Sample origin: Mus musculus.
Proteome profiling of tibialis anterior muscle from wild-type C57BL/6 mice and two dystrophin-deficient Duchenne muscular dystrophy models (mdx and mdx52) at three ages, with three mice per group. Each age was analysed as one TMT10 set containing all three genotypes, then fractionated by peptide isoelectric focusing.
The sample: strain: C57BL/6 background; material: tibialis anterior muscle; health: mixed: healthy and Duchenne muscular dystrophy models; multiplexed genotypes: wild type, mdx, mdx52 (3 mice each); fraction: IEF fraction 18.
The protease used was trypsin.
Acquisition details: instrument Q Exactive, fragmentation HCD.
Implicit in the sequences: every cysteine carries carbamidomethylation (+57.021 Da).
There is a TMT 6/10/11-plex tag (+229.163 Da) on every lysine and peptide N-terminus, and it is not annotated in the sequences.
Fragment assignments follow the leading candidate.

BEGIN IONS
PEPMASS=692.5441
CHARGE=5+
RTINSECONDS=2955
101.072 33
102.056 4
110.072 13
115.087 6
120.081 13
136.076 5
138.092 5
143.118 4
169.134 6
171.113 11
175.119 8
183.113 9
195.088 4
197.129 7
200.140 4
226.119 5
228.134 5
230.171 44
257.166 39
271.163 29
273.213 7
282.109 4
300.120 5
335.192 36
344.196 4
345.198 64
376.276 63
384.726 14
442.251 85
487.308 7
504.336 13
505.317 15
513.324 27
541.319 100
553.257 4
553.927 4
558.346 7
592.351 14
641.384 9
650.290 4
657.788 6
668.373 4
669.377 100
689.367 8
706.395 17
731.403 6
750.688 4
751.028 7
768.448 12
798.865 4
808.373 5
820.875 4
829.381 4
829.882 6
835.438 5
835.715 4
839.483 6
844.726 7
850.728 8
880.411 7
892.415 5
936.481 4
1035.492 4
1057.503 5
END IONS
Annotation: 376.276 (y1 +K) | 505.317 (y2 +E) | 592.351 (y3 +S) | 706.395 (y4 +N) | 835.438 (y5 +E) | 936.481 (y6 +T) | 657.788 (y9++ +PE[Cation:K]N) | 829.381 (y12++ +PVF) | 750.688 (y18+++) | 345.198 (b1 +D) | 442.251 (b2 +P) | 541.319 (b3 +V) | 669.377 (b4 +Q) | 768.448 (b5 +V) | 839.483 (b6 +A) | 487.308 (y2-H2O) | 689.367 (y4-NH3) | 820.875 (y12-NH3++) | 513.324 (a3) | 641.384 (a4) | 143.118 (int. VA-CO) | 169.134 (int. PV-CO) | 171.113 (int. VA) | 195.088 (int. HG) | 197.129 (int. PV) | 200.140 (int. VQ-CO) | 228.134 (int. VQ) | 282.109 (int. PSD-H2O) | 300.120 (int. PSD) | 344.196 (int. PVF) | 101.072 (imm Q) | 102.056 (imm E) | 110.072 (imm H) | 120.081 (imm F) | 230.171 (cleaved tag) | 751.028 (y18+++ isotope) | 829.882 (y12++ isotope)
Interpretation: DPVQVAAPSDHGVGIEPVFPENTENSEK plus a potassium ion in place of a proton (+37.956 Da), site not determined
Certainty: 0.90
From protein: Tripeptidyl-peptidase 2 (Tpp2, Q64514)
Residues: 537-564
Protein's organism: Mus musculus
Neutral mass: 3457.684 Da